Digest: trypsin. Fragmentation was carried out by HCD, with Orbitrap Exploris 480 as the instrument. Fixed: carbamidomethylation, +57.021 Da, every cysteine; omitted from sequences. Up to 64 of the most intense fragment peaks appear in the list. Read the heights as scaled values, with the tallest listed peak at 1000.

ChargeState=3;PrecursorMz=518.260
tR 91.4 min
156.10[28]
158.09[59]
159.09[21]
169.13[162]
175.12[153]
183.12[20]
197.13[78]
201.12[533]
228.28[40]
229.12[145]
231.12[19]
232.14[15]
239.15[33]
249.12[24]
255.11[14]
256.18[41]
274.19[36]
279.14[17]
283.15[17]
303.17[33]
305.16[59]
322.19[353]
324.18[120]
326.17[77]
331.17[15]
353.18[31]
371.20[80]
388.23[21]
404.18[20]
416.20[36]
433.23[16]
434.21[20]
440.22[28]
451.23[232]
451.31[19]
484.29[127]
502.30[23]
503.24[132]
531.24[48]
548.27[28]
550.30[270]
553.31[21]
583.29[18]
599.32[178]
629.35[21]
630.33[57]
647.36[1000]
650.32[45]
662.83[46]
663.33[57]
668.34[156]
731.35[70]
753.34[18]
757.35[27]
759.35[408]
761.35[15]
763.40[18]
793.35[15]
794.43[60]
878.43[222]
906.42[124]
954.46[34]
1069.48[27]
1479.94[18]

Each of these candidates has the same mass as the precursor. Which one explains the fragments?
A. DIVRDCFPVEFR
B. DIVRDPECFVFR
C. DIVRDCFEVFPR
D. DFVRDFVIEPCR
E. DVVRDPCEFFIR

Option: A; peptide: DIVRDCFPVEFR. Matched b and y fragment ions: 15 for A, 8 for B, 12 for C, 2 for D and 1 for E.

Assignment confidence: 0.99
Marked peaks:
158.09	y1-NH3+
169.13	int(PV-CO)
175.12	y1+
197.13	int(PV)
201.12	a2+
229.12	b2+
256.18	int(VR)
305.16	y2-NH3+
322.19	y2+
324.18	y5++
326.17	int(PVE)
371.20	int(VRD)
433.23	y3-H2O+
434.21	y3-NH3+
451.23	y3+
484.29	b4+
531.24	int(VRDC)
550.30	y4+
599.32	b5+
629.35	y5-H2O+
630.33	y5-NH3+
647.36	y5+
662.83	y10++
731.35	a6+
759.35	b6+
794.43	y6+
878.43	a7+
906.42	b7+
954.46	y7+
1069.48	y8+